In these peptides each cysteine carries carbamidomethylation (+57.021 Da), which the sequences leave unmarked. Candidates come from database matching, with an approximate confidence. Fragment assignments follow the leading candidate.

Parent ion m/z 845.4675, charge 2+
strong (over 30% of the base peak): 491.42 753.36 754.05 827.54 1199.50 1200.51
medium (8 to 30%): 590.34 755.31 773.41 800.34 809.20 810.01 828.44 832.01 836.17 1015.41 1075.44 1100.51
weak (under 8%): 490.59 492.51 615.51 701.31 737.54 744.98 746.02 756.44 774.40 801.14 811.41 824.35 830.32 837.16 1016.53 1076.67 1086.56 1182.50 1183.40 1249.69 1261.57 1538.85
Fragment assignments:
491.42 → y4
590.34 → y5
1075.44 → y9
1261.57 → y10
753.36 → y12 2+
615.51 → b5
1100.51 → b9
1199.50 → b10
1182.50 → b10-NH3
701.31 → a6
830.32 → a7
836.17 → prec-H2O 2+
492.51 → y4 isotope
1183.40 → b10-NH3 isotope
1200.51 → b10 isotope
Interpretation: ALPFWNEEIVPQIK[Label:13C(6)]
Conf.: strong, 85%
Other contenders: something unlisted - very weak, 15%
PTMs: a heavy SILAC label on K14
Formula: C75[13C]6H122N18O21
Theoretical neutral mass: 1688.9233 Da
Intensity explained: 55%
Bond coverage: 5 of 13
Protein: Phosphoglycerate mutase 1 (Pgam1, Q9DBJ1)
Protein positions: 163-176
Species: Mus musculus
Neutral mass: 1688.920 Da
Residues the ladder does not order: A1-L2, P3-F4, N6-I9, P11-K14

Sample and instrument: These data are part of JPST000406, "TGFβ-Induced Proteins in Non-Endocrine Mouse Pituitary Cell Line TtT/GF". Material from Mus musculus was analysed. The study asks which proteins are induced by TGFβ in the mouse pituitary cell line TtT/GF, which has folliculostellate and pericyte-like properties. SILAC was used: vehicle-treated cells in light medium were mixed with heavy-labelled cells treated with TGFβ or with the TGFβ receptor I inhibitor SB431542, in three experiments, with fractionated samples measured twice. Conditions of this sample: strain: TtT/GF; material: cultured cells; silac mix: vehicle (light) and SB431542 TGFβ receptor I inhibitor (heavy); fraction: fraction 4. Peptides were produced with trypsin as the protease. Source instrument: LTQ Orbitrap. Fragment tolerance: 0.5 m/z.